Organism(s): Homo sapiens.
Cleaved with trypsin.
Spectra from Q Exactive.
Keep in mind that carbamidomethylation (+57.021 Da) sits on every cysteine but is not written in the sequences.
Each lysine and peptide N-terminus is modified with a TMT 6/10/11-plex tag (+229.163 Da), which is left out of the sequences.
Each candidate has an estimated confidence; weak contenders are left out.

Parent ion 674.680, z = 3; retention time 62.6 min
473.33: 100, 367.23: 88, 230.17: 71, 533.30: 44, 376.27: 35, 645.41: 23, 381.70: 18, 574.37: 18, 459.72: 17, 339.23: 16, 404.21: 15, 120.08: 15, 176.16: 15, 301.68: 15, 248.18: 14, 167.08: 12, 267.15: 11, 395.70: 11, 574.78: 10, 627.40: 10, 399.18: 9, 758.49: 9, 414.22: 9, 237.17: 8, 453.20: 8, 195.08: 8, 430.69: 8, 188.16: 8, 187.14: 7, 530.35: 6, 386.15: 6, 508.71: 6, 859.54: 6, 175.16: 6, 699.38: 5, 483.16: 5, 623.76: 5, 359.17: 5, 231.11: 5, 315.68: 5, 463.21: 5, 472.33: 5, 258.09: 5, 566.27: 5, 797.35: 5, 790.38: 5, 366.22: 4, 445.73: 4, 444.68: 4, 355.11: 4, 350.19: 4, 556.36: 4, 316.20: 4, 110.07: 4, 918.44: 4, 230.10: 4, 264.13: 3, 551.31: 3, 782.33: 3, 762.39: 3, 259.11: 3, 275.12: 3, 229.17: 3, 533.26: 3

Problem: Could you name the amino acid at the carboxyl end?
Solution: K, that is, lysine.

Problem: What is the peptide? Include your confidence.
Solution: HPS(ph)PCQFTIATPK
Certainty: 99%

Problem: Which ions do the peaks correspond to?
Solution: imm(H) at 110.07 | imm(F) at 120.08 | internal-PC-CO at 230.10 | tag ion at 230.17 | y2^2+ at 237.17 | internal-PC at 258.09 | b3-H3PO4^2+ at 267.15 | b4-H3PO4^2+ at 315.68 | a1 at 339.23 | b1 at 367.23 | y1 at 376.27 | internal-PCQ at 386.15 | b5-H3PO4^2+ at 395.70 | b5^2+ at 444.68 | b6-H3PO4^2+ at 459.72 | y2 at 473.33 | b6^2+ at 508.71 | b7-H3PO4^2+ at 533.26 | b3-H3PO4 at 533.30 | y3-H2O at 556.36 | y3 at 574.37 | b8-H2O^2+ at 623.76 | y4-H2O at 627.40 | y4 at 645.41 | y5 at 758.49 | b5-H3PO4 at 790.38 | y6 at 859.54 | b6-H3PO4 at 918.44